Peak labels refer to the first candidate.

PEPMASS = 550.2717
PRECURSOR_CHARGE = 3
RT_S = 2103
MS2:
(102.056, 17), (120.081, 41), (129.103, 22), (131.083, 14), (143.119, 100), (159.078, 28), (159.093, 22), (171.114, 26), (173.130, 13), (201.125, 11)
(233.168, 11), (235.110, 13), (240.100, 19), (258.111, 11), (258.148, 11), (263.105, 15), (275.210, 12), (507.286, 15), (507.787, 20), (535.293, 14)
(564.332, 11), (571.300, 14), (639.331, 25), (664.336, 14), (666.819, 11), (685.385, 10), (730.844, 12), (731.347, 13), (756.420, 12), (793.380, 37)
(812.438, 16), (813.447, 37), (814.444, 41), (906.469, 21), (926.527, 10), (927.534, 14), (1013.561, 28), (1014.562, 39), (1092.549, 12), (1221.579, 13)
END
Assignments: -
Call: unknown
Observed mass: 1647.793 Da

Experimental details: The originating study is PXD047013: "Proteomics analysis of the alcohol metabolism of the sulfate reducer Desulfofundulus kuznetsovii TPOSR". The biological material was derived from Desulfofundulus sp. TPOSR. Experimental condition: strain: TPOSR (DSM 110707); genome: GCF_011393055.1; material: cells; treatment: lactate (20 mM) as electron donor; time: mid-exponential phase. The digestion used trypsin. Fragmentation: HCD; instrument: Orbitrap Exploris 480.